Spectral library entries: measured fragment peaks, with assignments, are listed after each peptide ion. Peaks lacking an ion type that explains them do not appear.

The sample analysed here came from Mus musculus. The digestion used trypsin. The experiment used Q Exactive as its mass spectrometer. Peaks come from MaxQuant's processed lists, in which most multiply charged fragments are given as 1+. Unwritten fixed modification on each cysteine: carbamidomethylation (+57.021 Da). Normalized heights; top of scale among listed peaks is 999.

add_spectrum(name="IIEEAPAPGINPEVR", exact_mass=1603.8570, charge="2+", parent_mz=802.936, mz=np.array([141.1019, 155.0822, 169.0975, 175.1193, 199.1815, 201.0879, 227.1759, 241.0822, 243.1348, 259.0939, 274.1891, 312.1204, 330.1315, 356.2198, 443.2134, 485.2597, 500.2826, 881.4921, 1049.5773]), i=np.array([23, 21, 54, 102, 213, 43, 165, 48, 98, 84, 62, 44, 149, 40, 43, 24, 49, 163, 999]), label=["internal AP-CO", "internal PG", "internal AP", "y1", "a2", "internal EA", "b2", "internal EE-H2O", "internal IE", "internal EE", "y2", "internal EEA-H2O", "internal EEA", "b3", "internal IEEA", "b4", "y4", "y8", "y10"])
Confidence in the match: almost certain